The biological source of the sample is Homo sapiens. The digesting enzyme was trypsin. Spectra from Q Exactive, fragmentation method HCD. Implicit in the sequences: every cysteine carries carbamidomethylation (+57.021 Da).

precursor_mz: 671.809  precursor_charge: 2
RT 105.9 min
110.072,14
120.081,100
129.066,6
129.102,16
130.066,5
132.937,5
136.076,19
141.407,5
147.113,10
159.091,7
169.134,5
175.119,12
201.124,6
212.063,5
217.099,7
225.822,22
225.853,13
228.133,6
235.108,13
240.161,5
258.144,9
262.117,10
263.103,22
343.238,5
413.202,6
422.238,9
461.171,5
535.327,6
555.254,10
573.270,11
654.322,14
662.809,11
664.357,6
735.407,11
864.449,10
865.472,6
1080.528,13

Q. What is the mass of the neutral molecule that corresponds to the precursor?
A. Neutral mass: 1341.603 Da; formula: (m/z − 1.00728) × 2.

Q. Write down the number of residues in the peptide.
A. Its length is 11 residues.

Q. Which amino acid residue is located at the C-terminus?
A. That is lysine (K).

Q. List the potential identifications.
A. FDSEEAEIFQK
Confidence: 99%
Also possible: none in contention

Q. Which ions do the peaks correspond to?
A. {"y1+": 147.113, "y3+": 422.238, "y4+": 535.327, "y5+": 664.357, "y6+": 735.407, "y7+": 864.449, "y9+": 1080.528, "b2+": 263.103, "y1-H2O+": 129.102, "y2-NH3+": 258.144, "b4-H2O+": 461.171, "a2+": 235.108, "p-H2O++": 662.809, "Imm-F": 120.081}

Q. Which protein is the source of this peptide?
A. Bromodomain-containing protein 7 (BRD7, Q9NPI1), residues 534 to 544.